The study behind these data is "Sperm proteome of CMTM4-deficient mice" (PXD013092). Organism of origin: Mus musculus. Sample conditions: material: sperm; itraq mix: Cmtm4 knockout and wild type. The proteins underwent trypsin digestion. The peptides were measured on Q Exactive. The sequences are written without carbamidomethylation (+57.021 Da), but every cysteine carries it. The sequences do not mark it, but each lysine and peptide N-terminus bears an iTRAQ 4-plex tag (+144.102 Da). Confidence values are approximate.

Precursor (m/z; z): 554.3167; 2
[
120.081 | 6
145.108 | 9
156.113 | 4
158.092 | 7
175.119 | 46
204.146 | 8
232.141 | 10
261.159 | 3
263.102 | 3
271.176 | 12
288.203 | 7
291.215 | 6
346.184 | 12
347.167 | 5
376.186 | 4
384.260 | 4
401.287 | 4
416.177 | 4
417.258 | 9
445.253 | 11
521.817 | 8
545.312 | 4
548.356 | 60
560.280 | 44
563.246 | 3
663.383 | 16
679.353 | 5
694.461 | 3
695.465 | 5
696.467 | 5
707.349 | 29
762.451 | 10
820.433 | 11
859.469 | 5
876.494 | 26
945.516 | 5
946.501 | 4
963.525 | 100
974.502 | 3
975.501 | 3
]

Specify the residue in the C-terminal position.
The residue is arginine (R).

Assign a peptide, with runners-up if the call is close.
SNVDFLLR
Probability correct: 0.99
Lower-ranked matches: none close

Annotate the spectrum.
175.119 (y1) | 288.203 (y2) | 401.287 (y3) | 548.356 (y4) | 663.383 (y5) | 762.451 (y6) | 876.494 (y7) | 232.141 (b1) | 346.184 (b2) | 445.253 (b3) | 560.280 (b4) | 707.349 (b5) | 820.433 (b6) | 158.092 (y1-17) | 271.176 (y2-17) | 384.260 (y3-17) | 859.469 (y7-17) | 204.146 (a1) | 417.258 (a3) | 679.353 (a5) | 545.312 (p-18^2+) | 261.159 (int(FL)) | 263.102 (int(DF)) | 376.186 (int(DFL)) | 120.081 (imm(F)) | 145.108 (cleaved tag)

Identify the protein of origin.
Methylcrotonoyl-CoA carboxylase subunit alpha, mitochondrial (Mccc1, Q99MR8), residues 461 to 468.

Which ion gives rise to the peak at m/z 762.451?
The m/z 762.451 peak is y6, meaning the last 6 residues (VDFLLR), charge 1+.

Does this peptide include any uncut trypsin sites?
The peptide contains none.